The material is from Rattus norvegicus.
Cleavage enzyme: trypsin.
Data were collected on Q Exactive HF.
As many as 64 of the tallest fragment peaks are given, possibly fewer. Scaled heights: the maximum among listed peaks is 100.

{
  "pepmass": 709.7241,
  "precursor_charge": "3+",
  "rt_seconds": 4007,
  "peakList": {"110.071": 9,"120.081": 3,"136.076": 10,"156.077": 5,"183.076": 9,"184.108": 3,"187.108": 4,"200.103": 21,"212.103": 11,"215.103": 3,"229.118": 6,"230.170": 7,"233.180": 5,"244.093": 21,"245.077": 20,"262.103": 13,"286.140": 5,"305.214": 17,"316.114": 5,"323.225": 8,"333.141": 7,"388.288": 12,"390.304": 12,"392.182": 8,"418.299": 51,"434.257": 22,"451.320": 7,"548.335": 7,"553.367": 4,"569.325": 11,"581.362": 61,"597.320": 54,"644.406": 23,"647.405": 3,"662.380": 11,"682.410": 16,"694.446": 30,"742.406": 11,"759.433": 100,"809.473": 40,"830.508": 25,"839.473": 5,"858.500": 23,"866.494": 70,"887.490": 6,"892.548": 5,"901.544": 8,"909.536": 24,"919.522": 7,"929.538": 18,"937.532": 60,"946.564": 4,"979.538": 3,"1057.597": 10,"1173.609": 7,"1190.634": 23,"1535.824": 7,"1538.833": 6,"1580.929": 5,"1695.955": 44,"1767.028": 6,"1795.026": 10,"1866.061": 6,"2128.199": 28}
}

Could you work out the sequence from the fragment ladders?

The precursor appears at m/z 709.7241 with charge 3+; its neutral mass is 2126.150 Da.

y ions, from the C-terminus, starting at water plus a proton (19.018):
y2 262.103: +243.085 = maybe D + Q, or E + N, or G + W; order not shown
y3 333.141: +71.038 = A
y(n) 979.538: +646.397 = a gap, not read here
y(n) 1190.634: +211.096 = maybe N + P; order not shown
End of the y ladder to MH+: 936.52 = a gap, not read here

Starting from a proton (1.007), the b series reads from the N-terminus:
b1 418.299: +417.292 = L/I with the terminal +304.21
b2 581.362: +163.063 = Y
b3 694.446: +113.084 = L/I
b4 809.473: +115.027 = D
b5 866.494: +57.021 = G
b6 937.532: +71.038 = A
b(n) 1580.929: +643.397 = a gap, not read here
b(n) 1695.955: +115.026 = D
b(n) 1795.026: +99.071 = V
b(n) 1866.061: +71.035 = A
Interval from the last b ion to the full peptide (MH+ less H2O): 243.09 = maybe D + Q, or E + N, or G + W; order not shown

Across the two ladders, b 1580.929 to the complement of y 979.538: 432.30 = K(+304.21)

Result: [+304.2071]-LYLDGA<211.096>K[+304.2071]DVA<243.085>, incomplete where a mass is shown. L stands for leucine or isoleucine, which have the same mass.

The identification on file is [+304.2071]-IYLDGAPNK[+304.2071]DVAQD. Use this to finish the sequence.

PN accounts for the 211.096 gap (calc. 211.096).
QD accounts for the 243.085 gap (calc. 243.086).
Whole peptide: calculated 2126.150 Da, measured 2126.150.

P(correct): 0.99
Ion assignments:
immonium Y 136.08
internal PN-28 184.11
internal DV-28 187.11
internal AQ 200.10
internal PN 212.10
internal DV 215.10
internal LD 229.12
y2-18 244.09
y2-17 245.08
y2 262.10
internal LDG 286.14
tag ion 305.21
y3-17 316.11
y3 333.14
a1 390.30
internal YLD 392.18
b1 418.30
internal K[+304.2071]D 548.34
a2 553.37
b2 581.36
internal PNK[+304.2071] 644.41
internal K[+304.2071]DV 647.41
internal NK[+304.2071]D 662.38
b3 694.45
internal PNK[+304.2071]D 759.43
b4 809.47
b10-18^2 839.47
internal PNK[+304.2071]DV 858.50
b5 866.49
a6 909.54
b6-18 919.52
internal PNK[+304.2071]DVA 929.54
b6 937.53
y6 979.54
y8-17 1173.61
y8 1190.63
b9 1580.93
b10 1695.96
a11 1767.03
b11 1795.03
b12 1866.06